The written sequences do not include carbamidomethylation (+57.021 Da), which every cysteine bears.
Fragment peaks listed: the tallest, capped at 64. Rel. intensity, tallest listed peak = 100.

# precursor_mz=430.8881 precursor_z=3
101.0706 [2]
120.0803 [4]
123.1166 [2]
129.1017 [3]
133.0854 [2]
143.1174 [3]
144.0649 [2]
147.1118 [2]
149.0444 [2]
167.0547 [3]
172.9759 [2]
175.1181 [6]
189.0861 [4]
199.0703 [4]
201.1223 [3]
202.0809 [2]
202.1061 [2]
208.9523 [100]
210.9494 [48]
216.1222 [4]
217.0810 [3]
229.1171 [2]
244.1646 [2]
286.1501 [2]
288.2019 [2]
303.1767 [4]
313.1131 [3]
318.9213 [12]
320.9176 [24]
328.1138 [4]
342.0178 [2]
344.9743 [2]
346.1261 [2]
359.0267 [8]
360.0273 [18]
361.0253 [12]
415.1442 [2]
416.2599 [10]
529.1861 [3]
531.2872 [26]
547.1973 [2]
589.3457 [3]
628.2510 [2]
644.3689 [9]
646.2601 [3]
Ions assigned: y1 +R (175.1181), y2 +Q (303.1767), y3 +L (416.2599), y4 +D (531.2872), y5 +L (644.3689), b2 +DT (217.0810), b3 +E (346.1261), b5 +SN (547.1973), b6 +V (646.2601), y2-NH3 (286.1501), b2-H2O (199.0703), b3-H2O (328.1138), b4-H2O (415.1442), b5-H2O (529.1861), b6-H2O (628.2510), a2 (189.0861), Imm-Q (101.0706)
Best candidate: DTESNVLDLQR picked at isotope +1 - 0.90
Mods: none; Molecular formula: C52H88N16O22; Theoretical neutral mass: 1288.6259 Da; Matched intensity: 24%; Source protein: Myosin-2 heavy chain (mhcA, P08799); Residues: 860-870; Organism: Dictyostelium discoideum; Precursor neutral mass: 1289.642 Da (M+1 peak)

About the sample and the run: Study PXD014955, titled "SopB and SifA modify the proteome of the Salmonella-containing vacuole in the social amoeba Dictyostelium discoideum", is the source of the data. Species in the dataset: Dictyostelium discoideum and Salmonella enterica subsp. enterica serovar Typhimurium str. 14028S. Experimental condition: fraction: gel slice 2. Proteolytic enzyme: trypsin. The peptide ions were fragmented by HCD; the mass spectrometer was Q Exactive.